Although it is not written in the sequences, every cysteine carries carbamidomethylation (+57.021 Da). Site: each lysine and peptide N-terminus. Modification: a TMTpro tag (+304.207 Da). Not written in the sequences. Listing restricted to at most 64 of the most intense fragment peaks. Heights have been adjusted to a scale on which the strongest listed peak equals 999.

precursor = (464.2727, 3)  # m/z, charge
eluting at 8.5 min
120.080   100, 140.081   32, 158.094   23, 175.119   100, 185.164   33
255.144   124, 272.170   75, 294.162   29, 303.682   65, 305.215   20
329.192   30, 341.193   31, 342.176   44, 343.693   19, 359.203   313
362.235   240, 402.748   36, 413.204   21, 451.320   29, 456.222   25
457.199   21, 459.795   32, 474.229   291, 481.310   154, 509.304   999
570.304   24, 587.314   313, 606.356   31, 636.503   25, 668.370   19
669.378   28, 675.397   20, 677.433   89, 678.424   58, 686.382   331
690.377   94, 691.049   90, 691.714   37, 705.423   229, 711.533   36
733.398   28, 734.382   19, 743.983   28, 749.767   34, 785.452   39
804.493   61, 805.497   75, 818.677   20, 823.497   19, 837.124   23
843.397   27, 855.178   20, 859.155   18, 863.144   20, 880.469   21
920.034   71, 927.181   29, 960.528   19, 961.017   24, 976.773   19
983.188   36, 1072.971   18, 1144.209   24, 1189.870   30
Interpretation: GFPVVLDSPR, almost certain
Mods: only the fixed ones
Formula: C58[13C]7H104N14[15N]2O17
Cleavages seen: 9 of 9
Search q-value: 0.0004
Species: Homo sapiens
Observed mass: 1389.796 Da
Residues whose order the peaks leave open: none
Fragment matches: {"y1": 175.119, "y2": 272.170, "y3": 359.203, "y4": 474.229, "y5": 587.314, "y5++": 294.162, "y6": 686.382, "y6++": 343.693, "y7": 785.452, "b1": 362.235, "b2": 509.304, "b3": 606.356, "b4": 705.423, "b5": 804.493, "y1-NH3": 158.094, "y2-NH3": 255.144, "y3-H2O": 341.193, "y3-NH3": 342.176, "y4-H2O": 456.222, "y4-NH3": 457.199, "y6-H2O": 668.370, "a2": 481.310, "a4": 677.433, "internal LDSP": 413.204, "imm(F)": 120.080, "tag ion": 305.215}

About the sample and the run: Sample species: Homo sapiens. Recorded for this sample: run type: fraction series; material: spinal cord tissue; extract: high-pH reversed-phase peptide fraction; fraction: 05. Digested with trypsin. Mass spectrometer Orbitrap Astral, fragmentation HCD.